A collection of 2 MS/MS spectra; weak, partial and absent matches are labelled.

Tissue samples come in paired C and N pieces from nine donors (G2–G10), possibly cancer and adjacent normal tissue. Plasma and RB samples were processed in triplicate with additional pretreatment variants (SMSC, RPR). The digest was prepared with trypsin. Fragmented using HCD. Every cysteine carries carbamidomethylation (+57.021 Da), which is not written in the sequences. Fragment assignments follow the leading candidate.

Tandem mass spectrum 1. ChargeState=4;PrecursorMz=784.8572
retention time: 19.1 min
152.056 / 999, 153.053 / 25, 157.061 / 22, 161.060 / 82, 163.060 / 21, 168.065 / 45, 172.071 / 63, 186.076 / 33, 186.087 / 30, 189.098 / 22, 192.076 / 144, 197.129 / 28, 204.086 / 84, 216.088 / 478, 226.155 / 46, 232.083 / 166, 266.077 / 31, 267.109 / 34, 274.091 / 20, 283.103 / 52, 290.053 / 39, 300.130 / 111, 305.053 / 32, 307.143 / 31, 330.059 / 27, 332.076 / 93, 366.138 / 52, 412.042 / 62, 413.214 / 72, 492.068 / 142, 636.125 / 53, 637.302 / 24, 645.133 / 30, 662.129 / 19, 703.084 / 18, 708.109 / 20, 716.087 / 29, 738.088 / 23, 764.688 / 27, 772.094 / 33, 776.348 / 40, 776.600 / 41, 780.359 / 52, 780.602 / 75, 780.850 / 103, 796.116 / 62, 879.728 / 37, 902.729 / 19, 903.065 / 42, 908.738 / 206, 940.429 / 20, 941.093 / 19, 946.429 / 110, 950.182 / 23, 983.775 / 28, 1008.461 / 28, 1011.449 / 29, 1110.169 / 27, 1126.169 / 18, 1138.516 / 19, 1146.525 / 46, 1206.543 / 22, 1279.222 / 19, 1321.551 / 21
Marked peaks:
y5	637.302
y10	1138.516
y19^2+	1146.525
y19^3+	764.688
y22^3+ +SEE	879.728
y24^3+ +IS	946.429
b2 +NG	172.071
b3 +Q	300.130
b4 +I	413.214
b24^3+	908.738
b3-NH3	283.103
precursor-H2O^4+	780.359
precursor-NH3^4+	780.602
precursor-NH3^4+ iso1	780.850
Plausible peptides:
* NGQISSEEPKQEEEREQGSDEISHHEK 0.90
Monoisotopic mass: 3135.3977 Da
Precursor mass error: +0.6 ppm
Intensity explained: 22%
Cleavages seen: 8 of 26
Order not fixed by the main ion series: N1-G2, S6-E8, P9-Q17, G18-I22, S23-H24, H25-K27

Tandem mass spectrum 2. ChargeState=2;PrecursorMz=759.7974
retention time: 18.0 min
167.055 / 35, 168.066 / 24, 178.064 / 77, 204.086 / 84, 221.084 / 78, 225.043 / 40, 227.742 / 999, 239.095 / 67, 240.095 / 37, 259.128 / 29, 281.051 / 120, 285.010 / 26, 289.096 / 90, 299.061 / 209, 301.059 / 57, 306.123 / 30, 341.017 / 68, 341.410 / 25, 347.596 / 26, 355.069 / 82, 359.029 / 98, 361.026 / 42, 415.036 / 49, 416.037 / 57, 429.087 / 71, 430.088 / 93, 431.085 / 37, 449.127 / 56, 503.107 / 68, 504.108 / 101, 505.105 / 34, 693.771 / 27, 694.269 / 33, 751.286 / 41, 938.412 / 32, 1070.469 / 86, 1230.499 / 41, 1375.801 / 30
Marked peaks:
y9	1230.499
b3 +CGA	289.096
precursor-NH3^2+	751.286
Plausible peptides:
* CGAWGCFDEFNR 0.30